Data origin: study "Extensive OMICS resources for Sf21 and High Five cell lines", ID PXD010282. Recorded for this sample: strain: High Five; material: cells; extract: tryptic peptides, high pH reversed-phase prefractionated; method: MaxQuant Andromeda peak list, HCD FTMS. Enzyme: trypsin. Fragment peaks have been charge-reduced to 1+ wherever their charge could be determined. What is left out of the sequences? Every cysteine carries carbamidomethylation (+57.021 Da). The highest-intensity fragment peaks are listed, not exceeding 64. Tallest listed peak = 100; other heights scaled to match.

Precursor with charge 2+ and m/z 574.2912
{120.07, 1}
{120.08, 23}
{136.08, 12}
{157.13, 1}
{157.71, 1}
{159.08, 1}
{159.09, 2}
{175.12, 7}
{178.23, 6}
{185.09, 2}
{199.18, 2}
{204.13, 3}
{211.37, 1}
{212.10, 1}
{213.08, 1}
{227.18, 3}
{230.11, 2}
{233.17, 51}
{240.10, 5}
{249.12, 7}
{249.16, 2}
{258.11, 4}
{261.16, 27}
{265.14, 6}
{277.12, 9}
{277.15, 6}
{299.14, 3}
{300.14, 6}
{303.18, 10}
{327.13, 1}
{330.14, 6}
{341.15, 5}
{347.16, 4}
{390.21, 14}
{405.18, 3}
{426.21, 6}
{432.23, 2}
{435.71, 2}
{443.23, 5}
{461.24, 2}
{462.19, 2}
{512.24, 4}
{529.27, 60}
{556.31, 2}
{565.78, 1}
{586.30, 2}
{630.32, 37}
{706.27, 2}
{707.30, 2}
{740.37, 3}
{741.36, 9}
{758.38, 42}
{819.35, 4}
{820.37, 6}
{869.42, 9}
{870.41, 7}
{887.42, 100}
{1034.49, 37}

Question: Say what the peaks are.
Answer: 175.12 -> y1 | 303.18 -> y3 | 529.27 -> y5 | 265.14 -> y5^2+ | 630.32 -> y6 | 758.38 -> y7 | 887.42 -> y8 | 1034.49 -> y9 | 261.16 -> b2 | 512.24 -> y5-NH3 | 740.37 -> y7-H2O | 741.36 -> y7-NH3 | 233.17 -> a2 | 565.78 -> precursor-NH3^2+ | 212.10 -> int(QT-H2O) | 230.11 -> int(QT) | 240.10 -> int(EQ-H2O) | 249.12 -> int(FE-CO) | 258.11 -> int(EQ) | 277.12 -> int(FE) | 405.18 -> int(FEQ) | 120.08 -> immonium F

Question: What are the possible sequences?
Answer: IFEQTPEGAR
Chance of being right: 99%